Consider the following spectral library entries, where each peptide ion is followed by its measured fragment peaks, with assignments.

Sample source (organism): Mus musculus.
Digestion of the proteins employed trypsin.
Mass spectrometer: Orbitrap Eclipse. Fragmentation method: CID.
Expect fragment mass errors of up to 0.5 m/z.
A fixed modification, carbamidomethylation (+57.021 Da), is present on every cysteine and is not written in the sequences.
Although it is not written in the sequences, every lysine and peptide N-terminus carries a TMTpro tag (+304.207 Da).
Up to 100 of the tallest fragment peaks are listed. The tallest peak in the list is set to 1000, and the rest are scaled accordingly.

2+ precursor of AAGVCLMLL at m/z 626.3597
213.04 15
245.09 33 y2
295.16 15
311.13 23
344.26 15
376.38 27
418.18 12
419.52 14
438.68 98
439.23 12
451.38 26
451.95 10
452.42 13
454.80 15
460.33 18
468.01 15
469.97 14
470.55 21
475.83 39
480.27 10
486.89 11
494.50 18
495.25 17
503.27 10
503.71 16
504.31 656 b3
505.31 24 b3 isotope
511.34 51
516.50 18
517.46 55
521.40 10
524.62 15
527.13 11
540.99 12
542.91 11
543.86 44
546.82 14
549.68 12
551.91 33
552.80 82
559.87 25
560.30 36
561.00 1000
562.68 13
564.25 13
565.13 10
567.60 18
571.78 10
572.23 12
572.84 20
575.93 64
591.02 18
596.11 10
596.99 16
603.36 25 b4
604.14 41
605.65 20
608.26 12
612.55 10
617.44 114 precursor-H2O++
634.83 11
648.67 19
649.23 18
673.43 12
713.93 13
734.66 21
761.47 15
763.33 18
781.40 12
793.52 29
817.80 10
837.26 11
837.81 10
876.60 59
938.49 12
941.60 28
950.50 35
1007.46 113 b7
1021.65 16
1092.57 15
1104.56 12
Match probability: 0.95

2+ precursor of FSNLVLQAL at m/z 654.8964
242.08 35
313.23 21 y3-H2O
331.21 30 y3
383.70 21
433.36 118
444.27 41 y4
451.44 24
489.92 243
490.82 12
539.56 14
543.50 13
553.92 203
560.86 21
564.41 12
580.79 33
589.35 1000
590.01 90
590.66 20
591.59 11
598.40 24
637.40 19
645.99 24 precursor-H2O++
766.42 40 b4
770.41 11
865.57 215 b5
978.66 109 b6
1106.62 14 b7
Match probability: 0.99

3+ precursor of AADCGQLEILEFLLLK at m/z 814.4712
305.03 14
323.29 13
376.28 13
388.27 33
390.14 14
450.27 14
451.37 522 y1
452.43 110 y1 isotope
461.29 25
514.64 15
546.70 20
547.22 20
548.44 28
564.45 230 y2
565.28 47 y2 isotope
565.83 47
574.31 12
576.10 20
580.34 16
589.15 13
601.53 14
608.24 14
617.20 18
627.35 14
653.31 17
656.32 16
659.41 15
659.83 37
668.23 17
677.54 98 y3
678.44 40 y3 isotope
679.62 15
685.01 19
688.68 136 b10++
697.00 14
698.82 21
699.69 25
708.36 30
724.47 46
729.39 17
742.50 21
744.68 26
753.08 295 b11++
754.05 25
756.03 22
769.40 12
777.17 44
783.94 12
790.67 38 y4
793.80 13
794.59 23
796.68 36
799.16 47
802.39 13
826.36 177 b12++
827.00 268
829.44 14
832.11 27 y11++
834.13 17
834.58 12
838.46 12
857.32 14
860.48 17
866.49 15
868.72 17
878.88 31
883.38 1000 b13++
884.57 14
889.77 24
891.18 13
891.77 22
907.45 22 b6
910.11 20
938.91 15
939.50 531 b14++
940.20 628
941.25 28
947.73 25
955.28 20
956.07 13
962.76 13
969.45 18
970.84 21
972.50 20
996.49 799 b15++
997.72 16
1006.21 18
1021.54 24
1023.49 13
1044.13 14
1046.43 15
1074.18 16
1086.75 12
1096.17 13
1105.01 15
1149.30 12
1149.78 22 b8
1262.46 19
1398.48 17
1444.76 13
Match probability: 0.99

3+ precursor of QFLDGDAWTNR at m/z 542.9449
159.07 48 imm W
229.19 35
244.14 16
280.20 20
288.77 215 y4++
290.38 46
315.21 30
324.42 69
333.29 20
347.46 335 b3++
359.11 34
373.16 25
376.26 29
381.75 18
390.30 542 y3
391.30 119 y3 isotope
401.34 52
404.91 186 b4++
410.42 94 y7++
433.30 229 b1 or b5++
434.24 33
439.35 29
451.33 41
458.72 20
459.49 25
463.71 19
467.96 156 y8++
468.82 22
482.05 80
491.06 443 b6++
492.52 26
496.76 20
497.29 15
498.45 42
517.15 62
517.76 96 b7-H2O++ or b7-NH3++
522.65 29
524.55 73
525.50 69
526.56 1000 b7++
528.10 20
530.78 29
531.38 309
532.17 36
532.79 19
533.97 21
553.78 16
557.24 27
558.38 46
559.40 46
576.28 535 y4
577.34 308
578.62 23
580.45 401 b2
581.71 107
589.37 69
596.42 63
598.43 19
601.71 26
605.57 62
610.71 183
619.75 444 b8++
630.48 16
647.37 135 y5
648.48 95
660.75 18
661.42 32
669.81 75
670.40 143
671.16 26
693.56 158 b3
694.67 79 b3 isotope
741.09 19
744.31 29
751.60 22
762.46 44 y6
763.44 24 y6 isotope
801.34 22
802.52 18
808.43 69 b4
809.46 55
819.45 86 y7
820.17 25
820.77 35
865.58 23 b5
866.53 15 b5 isotope
916.38 47
917.42 57
918.44 38
930.55 15
934.39 184 y8
935.46 145
936.59 17
963.52 19
980.55 75 b6
981.51 32 b6 isotope
1033.56 47 b7-H2O
1034.63 29 b7-H2O isotope
1051.58 118 b7
1052.54 132
Match probability: 0.99

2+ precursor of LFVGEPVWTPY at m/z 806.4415
279.16 385 y2
280.14 18
380.22 161 y3
418.47 52 b1
419.43 20 b1 isotope
451.51 48
474.27 17
484.17 25
523.96 30
531.55 34
532.76 34
548.44 53
566.19 104 y4
584.12 31
602.69 40
608.91 34
616.93 81
635.52 25
642.68 55
644.50 87
645.62 66
646.69 22
652.15 18
653.52 20
657.05 49
658.09 93
658.93 24
664.42 45 b3
667.43 269
668.17 47
674.26 18
676.42 31
677.43 19
683.26 21
687.56 17
691.40 33
692.60 22
695.52 68
705.78 31
707.01 67
712.08 24
713.43 24
714.88 187
715.68 66
716.53 78
717.51 35
724.29 48
732.92 32
738.82 30
739.92 31
740.96 28
744.38 42 y6-H2O
749.44 201
750.10 24
762.42 190 y6
763.40 18 y6 isotope
763.98 18
769.16 79
773.25 71
774.50 17
778.30 45
781.94 21
783.37 23
784.21 48
785.42 27
788.34 76
789.35 55
792.36 17
793.48 18
797.56 118 precursor-H2O++
849.36 17
850.58 276 b5
851.51 31 b5 isotope
879.13 17
895.45 18
896.44 25
897.57 41
935.60 43
936.57 105
937.59 57
948.60 35
966.42 19
967.31 42
968.50 32
1046.67 379 b7
1047.75 45 b7 isotope
1051.66 27
1052.60 28
1080.44 18
1166.71 49
1167.65 64
1194.52 33 y10
1203.70 31
1232.66 355 b8
1233.40 33
1233.93 25
1313.79 26
1314.72 47
1333.77 1000 b9
1334.75 95 b9 isotope
Match probability: 0.99